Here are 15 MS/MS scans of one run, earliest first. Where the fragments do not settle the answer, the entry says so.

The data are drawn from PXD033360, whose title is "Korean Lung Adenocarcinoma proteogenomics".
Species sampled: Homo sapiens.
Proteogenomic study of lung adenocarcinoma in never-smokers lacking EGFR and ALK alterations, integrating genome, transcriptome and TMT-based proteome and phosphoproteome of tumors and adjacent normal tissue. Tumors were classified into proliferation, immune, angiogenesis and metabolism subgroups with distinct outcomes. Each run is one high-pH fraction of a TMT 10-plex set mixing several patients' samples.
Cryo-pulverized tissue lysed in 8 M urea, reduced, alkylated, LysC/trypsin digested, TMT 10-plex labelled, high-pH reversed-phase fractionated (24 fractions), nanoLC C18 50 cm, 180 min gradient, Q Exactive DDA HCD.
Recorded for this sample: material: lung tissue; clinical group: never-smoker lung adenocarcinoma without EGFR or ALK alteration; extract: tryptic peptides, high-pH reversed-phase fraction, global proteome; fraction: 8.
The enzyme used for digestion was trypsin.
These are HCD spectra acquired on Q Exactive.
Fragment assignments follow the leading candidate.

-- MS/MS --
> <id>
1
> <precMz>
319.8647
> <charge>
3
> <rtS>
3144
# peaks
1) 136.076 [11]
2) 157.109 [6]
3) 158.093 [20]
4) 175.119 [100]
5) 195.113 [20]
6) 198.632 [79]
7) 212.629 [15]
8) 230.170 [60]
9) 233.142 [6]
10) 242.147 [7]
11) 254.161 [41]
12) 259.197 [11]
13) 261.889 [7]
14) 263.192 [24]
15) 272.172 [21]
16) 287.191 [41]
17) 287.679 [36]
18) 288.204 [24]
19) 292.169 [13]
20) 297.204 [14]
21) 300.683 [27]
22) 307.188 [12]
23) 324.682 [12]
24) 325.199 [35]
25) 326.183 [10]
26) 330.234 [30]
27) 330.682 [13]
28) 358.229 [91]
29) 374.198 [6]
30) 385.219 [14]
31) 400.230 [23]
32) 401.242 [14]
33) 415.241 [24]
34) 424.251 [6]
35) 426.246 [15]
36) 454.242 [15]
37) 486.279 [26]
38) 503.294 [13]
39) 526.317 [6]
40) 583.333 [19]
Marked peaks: y_1+ +R (175.119) | y_5++ (300.683) | b_1+ +[+229.1629]-G (287.191) | b_2+ +A (358.229) | b_4+ +PA (526.317) | y_1-H2O+ (157.109) | y_1-NH3+ (158.093) | y_3-NH3+ (415.241) | y_4-NH3+ (486.279) | y_5-NH3+ (583.333) | y_5-NH3++ (292.169) | a_1+ (259.197) | a_2+ (330.234) | int(PATR) (426.246) | whole tag (230.170)
Best hit: [+229.1629]-GAPATRR [moderate]
Observed mass: 956.572 Da

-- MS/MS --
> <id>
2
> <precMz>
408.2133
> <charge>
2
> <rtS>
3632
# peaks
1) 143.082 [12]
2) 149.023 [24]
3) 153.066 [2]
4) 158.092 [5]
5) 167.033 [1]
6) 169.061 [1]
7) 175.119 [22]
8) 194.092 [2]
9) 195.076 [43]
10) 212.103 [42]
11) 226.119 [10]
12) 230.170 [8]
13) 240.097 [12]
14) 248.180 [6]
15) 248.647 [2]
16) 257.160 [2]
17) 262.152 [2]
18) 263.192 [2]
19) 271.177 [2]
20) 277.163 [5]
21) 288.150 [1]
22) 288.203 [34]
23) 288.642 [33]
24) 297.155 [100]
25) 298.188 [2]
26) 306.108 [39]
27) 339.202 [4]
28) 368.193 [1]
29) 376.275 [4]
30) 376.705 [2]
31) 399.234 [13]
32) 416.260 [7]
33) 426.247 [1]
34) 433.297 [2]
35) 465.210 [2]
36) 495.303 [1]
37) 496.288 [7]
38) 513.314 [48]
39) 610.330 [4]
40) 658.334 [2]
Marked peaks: no ion series assigned
Best hit: no reliable match
Observed mass: 814.412 Da

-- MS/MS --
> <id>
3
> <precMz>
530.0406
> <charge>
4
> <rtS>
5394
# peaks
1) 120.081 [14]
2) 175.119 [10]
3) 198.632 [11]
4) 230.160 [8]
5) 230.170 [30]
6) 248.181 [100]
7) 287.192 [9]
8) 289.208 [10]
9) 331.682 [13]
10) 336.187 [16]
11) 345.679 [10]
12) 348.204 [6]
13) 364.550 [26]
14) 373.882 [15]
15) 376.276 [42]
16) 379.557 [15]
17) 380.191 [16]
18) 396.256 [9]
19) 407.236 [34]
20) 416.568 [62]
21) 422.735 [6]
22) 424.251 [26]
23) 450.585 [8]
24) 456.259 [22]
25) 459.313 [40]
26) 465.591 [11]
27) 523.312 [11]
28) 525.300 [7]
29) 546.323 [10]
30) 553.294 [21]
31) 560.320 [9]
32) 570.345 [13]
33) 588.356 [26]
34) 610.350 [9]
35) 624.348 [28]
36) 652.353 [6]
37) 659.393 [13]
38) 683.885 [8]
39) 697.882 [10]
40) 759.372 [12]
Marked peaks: no ion series assigned
Best hit: none found
Observed mass: 2116.133 Da

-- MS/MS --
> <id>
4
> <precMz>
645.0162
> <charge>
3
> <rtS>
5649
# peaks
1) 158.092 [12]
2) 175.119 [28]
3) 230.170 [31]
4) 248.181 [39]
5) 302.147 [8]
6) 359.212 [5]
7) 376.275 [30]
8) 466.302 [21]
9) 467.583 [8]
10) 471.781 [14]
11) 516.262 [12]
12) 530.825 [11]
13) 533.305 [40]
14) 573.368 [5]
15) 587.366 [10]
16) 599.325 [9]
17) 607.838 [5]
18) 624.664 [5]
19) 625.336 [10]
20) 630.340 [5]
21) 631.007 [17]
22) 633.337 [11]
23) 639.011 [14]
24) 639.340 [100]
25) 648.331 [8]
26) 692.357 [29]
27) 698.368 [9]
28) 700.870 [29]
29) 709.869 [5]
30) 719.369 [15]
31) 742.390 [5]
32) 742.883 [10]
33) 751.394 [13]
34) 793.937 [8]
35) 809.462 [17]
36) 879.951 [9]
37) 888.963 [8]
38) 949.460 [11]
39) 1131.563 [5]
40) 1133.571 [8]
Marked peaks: y_1+ +R (175.119) | y_5+ (533.305) | y_6+ +D (648.331) | y_7+ +A (719.369) | y_9+ +TE (949.460) | y_13++ (709.869) | b_1+ +[+229.1629]-E (359.212) | b_8++ (607.838) | b_10++ +AD (700.870) | b_11++ +T (751.394) | y_1-NH3+ (158.092) | y_3-NH3+ (302.147) | b_4-NH3+ (698.368) | b_8-NH3++ (599.325) | b_10-NH3++ (692.357) | b_11-H2O++ (742.390) | b_11-NH3++ (742.883) | parent-H2O+++ (639.011) | parent-NH3+++ (639.340) | whole tag (230.170)
Best hit: [+229.1629]-EREALRTEADTISGR [very strong]
Share of listed intensity explained: 60%; Protein's organism: Homo sapiens; Observed mass: 1932.027 Da

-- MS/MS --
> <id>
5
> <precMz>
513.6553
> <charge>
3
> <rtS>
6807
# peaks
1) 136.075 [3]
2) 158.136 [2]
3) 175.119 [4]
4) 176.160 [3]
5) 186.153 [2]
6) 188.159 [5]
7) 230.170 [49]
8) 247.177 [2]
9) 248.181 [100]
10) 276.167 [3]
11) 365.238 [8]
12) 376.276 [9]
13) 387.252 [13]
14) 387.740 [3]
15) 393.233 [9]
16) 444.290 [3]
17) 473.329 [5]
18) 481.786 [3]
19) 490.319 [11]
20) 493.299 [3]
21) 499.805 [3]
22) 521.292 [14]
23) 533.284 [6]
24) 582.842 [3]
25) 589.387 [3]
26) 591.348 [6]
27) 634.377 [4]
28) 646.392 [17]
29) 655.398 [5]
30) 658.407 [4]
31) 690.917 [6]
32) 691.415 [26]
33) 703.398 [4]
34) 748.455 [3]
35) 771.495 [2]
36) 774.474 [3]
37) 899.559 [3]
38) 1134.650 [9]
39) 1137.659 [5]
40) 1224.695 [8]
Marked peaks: y_1+ +R (175.119) | b_1+ +[+229.1629]-Y (393.233) | b_2+ +Q (521.292) | b_3+ +L (634.377) | a_1+ (365.238) | a_2+ (493.299) | imm. Y (136.075) | whole tag (230.170)
Best hit: [+229.1629]-YQLK[+229.1629]M[+15.9949]LIR [weak]
Observed mass: 1537.944 Da

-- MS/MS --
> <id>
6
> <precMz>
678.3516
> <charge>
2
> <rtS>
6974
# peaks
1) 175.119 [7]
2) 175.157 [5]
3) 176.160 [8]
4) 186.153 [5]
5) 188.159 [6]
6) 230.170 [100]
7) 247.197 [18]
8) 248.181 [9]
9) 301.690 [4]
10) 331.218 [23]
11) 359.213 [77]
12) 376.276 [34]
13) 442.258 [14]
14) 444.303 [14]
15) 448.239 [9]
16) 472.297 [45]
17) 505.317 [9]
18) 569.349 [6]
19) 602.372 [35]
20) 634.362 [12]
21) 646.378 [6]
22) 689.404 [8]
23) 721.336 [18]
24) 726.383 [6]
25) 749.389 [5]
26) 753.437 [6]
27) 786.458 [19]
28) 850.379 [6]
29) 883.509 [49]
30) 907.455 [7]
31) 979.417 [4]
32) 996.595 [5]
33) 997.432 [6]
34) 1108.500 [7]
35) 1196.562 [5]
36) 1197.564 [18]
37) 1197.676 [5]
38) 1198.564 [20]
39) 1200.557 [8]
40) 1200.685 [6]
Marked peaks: no ion series assigned
Best hit: unassigned
Observed mass: 1354.689 Da
Seems to contain ions of: [+229.1629]-ELPPSPEK[+229.1629]/2 at m/z 677.90, with y_1+ (376.276) | b_2+ (472.297) | y_2+ (505.317) | b_3+ (569.349) | y_3+ (602.372) | y_4+ (689.404) | b_5+ (753.437) | y_5+ (786.458) | y_6+ (883.509) | y_7+ (996.595)

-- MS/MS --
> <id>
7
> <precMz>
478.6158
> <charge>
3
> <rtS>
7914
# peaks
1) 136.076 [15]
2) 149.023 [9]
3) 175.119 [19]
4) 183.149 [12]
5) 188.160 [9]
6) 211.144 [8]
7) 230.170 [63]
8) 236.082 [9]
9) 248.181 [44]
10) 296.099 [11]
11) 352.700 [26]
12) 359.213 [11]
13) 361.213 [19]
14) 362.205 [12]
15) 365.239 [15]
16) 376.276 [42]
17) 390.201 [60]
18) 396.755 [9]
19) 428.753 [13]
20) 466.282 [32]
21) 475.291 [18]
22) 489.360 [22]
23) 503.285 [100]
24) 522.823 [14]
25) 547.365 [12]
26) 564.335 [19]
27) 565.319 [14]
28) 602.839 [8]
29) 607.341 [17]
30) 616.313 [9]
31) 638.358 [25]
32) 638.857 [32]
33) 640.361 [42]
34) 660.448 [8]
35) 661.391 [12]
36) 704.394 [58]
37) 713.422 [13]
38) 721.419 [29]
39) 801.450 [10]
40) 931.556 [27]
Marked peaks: no ion series assigned
Best hit: no peptide assigned
Observed mass: 1432.826 Da

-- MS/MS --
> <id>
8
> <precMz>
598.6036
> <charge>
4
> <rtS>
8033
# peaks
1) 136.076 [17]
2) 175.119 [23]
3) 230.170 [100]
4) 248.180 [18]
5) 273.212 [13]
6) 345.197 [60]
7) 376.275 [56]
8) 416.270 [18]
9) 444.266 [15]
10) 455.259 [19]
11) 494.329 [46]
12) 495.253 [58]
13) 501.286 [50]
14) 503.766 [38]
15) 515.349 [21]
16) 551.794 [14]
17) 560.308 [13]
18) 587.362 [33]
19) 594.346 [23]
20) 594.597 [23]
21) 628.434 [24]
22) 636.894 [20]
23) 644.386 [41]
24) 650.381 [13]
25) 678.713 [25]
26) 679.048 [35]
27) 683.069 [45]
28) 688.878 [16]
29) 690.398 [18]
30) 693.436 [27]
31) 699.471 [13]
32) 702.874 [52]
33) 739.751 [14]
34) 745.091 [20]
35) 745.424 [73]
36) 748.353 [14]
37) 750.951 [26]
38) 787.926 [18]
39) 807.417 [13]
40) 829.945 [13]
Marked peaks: y_1+ +K[+229.1629] (376.275) | y_7++ (494.329) | y_9++ +GE (587.362) | y_10++ +V (636.894) | y_11++ +L (693.436) | y_12++ +D (750.951) | y_17+++ (683.069) | b_1+ +[+229.1629]-D (345.197) | b_2+ +V (444.266) | b_3+ +G (501.286) | b_7++ (503.766) | b_8++ +L (560.308) | b_11++ +VGE (702.874) | b_13++ +LG (787.926) | y_2-NH3+ (515.349) | y_3-NH3+ (628.434) | y_4-NH3+ (699.471) | b_7-NH3++ (495.253) | b_8-NH3++ (551.794) | b_14-NH3++ (829.945) | a_2+ (416.270) | parent-NH3++++ (594.346) | whole tag (230.170) | parent-NH3++++ isotope (594.597)
Best hit: [+229.1629]-DVGPHRDLVGELGTALRK[+229.1629] [very strong]
Share of listed intensity explained: 68%; Protein's organism: Homo sapiens; Observed mass: 2390.385 Da

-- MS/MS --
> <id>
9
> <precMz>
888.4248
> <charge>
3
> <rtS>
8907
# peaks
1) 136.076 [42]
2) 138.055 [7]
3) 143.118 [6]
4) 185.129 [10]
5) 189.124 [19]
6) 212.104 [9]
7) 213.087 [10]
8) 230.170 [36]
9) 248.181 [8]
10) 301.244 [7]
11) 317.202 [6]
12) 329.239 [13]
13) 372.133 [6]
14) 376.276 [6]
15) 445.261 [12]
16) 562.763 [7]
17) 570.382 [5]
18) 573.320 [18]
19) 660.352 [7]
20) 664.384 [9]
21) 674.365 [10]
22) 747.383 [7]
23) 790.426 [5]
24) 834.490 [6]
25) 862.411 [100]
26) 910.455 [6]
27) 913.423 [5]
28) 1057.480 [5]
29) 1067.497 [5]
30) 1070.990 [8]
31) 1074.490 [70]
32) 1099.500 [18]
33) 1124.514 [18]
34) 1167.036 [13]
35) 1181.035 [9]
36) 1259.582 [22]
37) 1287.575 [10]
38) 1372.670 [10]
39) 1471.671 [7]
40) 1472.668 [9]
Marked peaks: no ion series assigned
Best hit: no confident match
Observed mass: 2662.253 Da

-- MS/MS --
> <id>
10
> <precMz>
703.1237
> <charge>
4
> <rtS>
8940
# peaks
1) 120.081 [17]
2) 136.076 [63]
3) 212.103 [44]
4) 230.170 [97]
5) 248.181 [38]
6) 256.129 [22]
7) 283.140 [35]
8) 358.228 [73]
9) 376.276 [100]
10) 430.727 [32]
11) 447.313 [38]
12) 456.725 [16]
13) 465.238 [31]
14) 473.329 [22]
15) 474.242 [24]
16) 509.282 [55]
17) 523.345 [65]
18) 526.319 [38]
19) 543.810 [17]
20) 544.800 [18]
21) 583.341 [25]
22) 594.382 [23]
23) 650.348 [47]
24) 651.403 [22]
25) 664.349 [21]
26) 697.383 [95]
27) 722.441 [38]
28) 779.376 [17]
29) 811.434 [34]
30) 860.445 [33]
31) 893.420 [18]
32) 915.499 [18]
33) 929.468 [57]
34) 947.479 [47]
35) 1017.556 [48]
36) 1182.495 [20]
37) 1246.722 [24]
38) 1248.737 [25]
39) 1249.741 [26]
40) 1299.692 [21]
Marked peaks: y_1+ +K[+229.1629] (376.276) | y_2+ +F (523.345) | y_3+ +Q (651.403) | y_4+ +A (722.441) | b_1+ +[+229.1629]-Q (358.228) | b_3+ +PA (526.319) | b_4+ +G (583.341) | b_5+ +N (697.383) | b_6+ +Y (860.445) | b_7+ +S (947.479) | y_7-CH4SO+ (1017.556) | y_10-CH4SO+ (1299.692) | b_7-H2O+ (929.468) | int(PN) (212.103) | int(PNA) (283.140) | imm. F (120.081) | imm. Y (136.076) | whole tag (230.170)
Best hit: [+229.1629]-QPAGNYSLSSVLPNAPDM[+15.9949]AQFK[+229.1629] [strong]
Share of listed intensity explained: 61%; Protein's organism: Homo sapiens; Observed mass: 2808.466 Da

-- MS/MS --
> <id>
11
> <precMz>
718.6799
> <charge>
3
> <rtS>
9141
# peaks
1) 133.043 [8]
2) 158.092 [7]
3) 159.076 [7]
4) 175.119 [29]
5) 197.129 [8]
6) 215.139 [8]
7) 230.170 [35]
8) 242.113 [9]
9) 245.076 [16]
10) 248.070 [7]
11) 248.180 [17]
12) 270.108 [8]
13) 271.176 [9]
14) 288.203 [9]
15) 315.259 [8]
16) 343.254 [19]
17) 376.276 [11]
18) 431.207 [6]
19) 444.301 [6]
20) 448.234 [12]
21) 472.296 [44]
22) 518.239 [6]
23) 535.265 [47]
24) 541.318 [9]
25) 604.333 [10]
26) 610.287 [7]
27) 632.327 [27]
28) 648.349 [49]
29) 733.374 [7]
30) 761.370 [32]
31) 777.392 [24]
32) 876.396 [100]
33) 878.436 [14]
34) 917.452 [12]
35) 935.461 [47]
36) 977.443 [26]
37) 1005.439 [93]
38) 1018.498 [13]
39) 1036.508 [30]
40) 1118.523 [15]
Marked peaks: y_1+ +R (175.119) | y_2+ +L (288.203) | y_3+ +C[+57.0215] (448.234) | y_4+ +S (535.265) | y_5+ +I (648.349) | y_6+ +E (777.392) | y_7+ +T (878.436) | y_8+ +G (935.461) | y_9+ +T (1036.508) | b_1+ +[+229.1629]-L (343.254) | b_2+ +E (472.296) | b_3+ +C[+57.0215] (632.327) | b_4+ +E (761.370) | b_5+ +D (876.396) | b_6+ +E (1005.439) | b_7+ +L (1118.523) | y_1-NH3+ (158.092) | y_2-NH3+ (271.176) | y_3-NH3+ (431.207) | y_4-NH3+ (518.239) | y_8-H2O+ (917.452) | y_9-H2O+ (1018.498) | a_1+ (315.259) | a_2+ (444.301) | a_3+ (604.333) | a_4+ (733.374) | a_6+ (977.443) | int(TG) (159.076) | int(LT-H2O) (197.129) | int(LT) (215.139) | int(ED) (245.076) | int(SC[+57.0215]) (248.070) | imm. C(cam) (133.043) | whole tag (230.170)
Best hit: [+229.1629]-LEC[+57.0215]EDELTGTEISC[+57.0215]LR [very strong]
Share of listed intensity explained: 93%; Protein's organism: Homo sapiens; Observed mass: 2153.018 Da

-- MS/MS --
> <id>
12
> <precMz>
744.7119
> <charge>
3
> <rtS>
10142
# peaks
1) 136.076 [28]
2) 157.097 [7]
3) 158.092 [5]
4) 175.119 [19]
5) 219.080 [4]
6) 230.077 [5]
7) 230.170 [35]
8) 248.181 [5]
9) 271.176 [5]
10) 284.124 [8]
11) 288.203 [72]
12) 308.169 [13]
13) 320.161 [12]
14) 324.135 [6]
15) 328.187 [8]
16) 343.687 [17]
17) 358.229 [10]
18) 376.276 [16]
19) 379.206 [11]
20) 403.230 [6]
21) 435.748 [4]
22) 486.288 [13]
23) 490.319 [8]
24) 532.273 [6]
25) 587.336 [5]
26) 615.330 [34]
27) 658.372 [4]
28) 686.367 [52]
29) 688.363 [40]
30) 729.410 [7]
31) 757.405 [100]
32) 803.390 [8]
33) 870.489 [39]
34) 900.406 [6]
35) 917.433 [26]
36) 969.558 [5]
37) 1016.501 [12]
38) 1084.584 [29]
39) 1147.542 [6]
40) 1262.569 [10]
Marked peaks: no ion series assigned
Best hit: unassigned
Observed mass: 2231.114 Da

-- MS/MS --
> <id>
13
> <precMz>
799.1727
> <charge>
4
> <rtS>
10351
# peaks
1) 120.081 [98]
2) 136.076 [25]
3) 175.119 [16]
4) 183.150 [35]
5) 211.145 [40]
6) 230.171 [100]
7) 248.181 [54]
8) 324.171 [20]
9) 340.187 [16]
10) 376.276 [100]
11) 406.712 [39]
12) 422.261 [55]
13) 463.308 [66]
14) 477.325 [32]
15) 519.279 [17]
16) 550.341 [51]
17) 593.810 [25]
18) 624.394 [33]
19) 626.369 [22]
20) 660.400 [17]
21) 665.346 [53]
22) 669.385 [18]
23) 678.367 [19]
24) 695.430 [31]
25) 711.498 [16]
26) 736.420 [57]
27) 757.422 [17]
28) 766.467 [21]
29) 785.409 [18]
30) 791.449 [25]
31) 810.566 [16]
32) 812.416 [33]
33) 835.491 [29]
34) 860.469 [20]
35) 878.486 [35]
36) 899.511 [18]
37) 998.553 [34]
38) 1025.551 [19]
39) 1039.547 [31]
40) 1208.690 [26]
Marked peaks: no ion series assigned
Best hit: not identified
Observed mass: 3192.662 Da

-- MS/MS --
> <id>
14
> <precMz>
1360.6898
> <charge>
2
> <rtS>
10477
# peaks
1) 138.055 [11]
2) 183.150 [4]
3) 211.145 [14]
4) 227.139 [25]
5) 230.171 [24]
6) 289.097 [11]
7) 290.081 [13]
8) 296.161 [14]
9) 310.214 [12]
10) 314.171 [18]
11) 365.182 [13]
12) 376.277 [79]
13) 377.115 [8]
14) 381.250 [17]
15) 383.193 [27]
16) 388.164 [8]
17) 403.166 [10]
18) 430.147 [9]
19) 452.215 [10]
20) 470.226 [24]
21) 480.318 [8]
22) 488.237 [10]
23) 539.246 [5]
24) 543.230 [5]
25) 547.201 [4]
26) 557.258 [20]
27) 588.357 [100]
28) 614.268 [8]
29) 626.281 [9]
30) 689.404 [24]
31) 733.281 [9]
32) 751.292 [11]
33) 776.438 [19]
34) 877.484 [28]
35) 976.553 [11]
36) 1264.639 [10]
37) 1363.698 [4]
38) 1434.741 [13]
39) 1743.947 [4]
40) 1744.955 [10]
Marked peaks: y_1+ +K[+229.1629] (376.277) | y_3+ +PD (588.357) | y_4+ +T (689.404) | y_5+ +S (776.438) | y_6+ +T (877.484) | y_7+ +V (976.553) | y_9+ +C[+57.0215]Q (1264.639) | y_11+ +AV (1434.741) | y_14+ +PLV (1743.947) | b_2+ +[+42.0106]-AI (227.139) | b_3+ +S (314.171) | b_5+ +SS (488.237) | b_3-H2O+ (296.161) | b_4-H2O+ (383.193) | b_5-H2O+ (470.226) | b_6-H2O+ (557.258) | int(LP-CO) (183.150) | int(LP) (211.145) | int(C[+57.0215]Q) (289.097) | int(C[+57.0215]E) (290.081) | int(PLV) (310.214) | int(SC[+57.0215]E) (377.115) | int(PLVA) (381.250) | int(VC[+57.0215]Q) (388.164) | int(C[+57.0215]EL) (403.166) | int(PLVAV) (480.318) | whole tag (230.171)
Best hit: [+42.0106]-AISSSSC[+57.0215]ELPLVAVC[+57.0215]QVTSTPDK[+229.1629] [very strong]
Share of listed intensity explained: 84%; Protein's organism: Homo sapiens; Observed mass: 2719.365 Da

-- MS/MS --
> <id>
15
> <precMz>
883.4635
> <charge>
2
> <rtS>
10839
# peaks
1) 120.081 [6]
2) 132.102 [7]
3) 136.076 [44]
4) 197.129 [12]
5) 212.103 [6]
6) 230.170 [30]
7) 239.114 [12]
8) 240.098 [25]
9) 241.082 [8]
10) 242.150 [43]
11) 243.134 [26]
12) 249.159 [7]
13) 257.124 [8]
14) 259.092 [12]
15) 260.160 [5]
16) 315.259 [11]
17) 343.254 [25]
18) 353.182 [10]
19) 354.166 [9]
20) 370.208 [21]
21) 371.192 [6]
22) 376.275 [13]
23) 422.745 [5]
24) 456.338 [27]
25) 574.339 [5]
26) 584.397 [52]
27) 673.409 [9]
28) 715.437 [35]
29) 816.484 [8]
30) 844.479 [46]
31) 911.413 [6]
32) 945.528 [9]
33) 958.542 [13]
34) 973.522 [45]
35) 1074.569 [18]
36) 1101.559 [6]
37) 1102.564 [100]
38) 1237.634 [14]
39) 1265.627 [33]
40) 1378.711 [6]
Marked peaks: no ion series assigned
Best hit: unknown
Observed mass: 1764.912 Da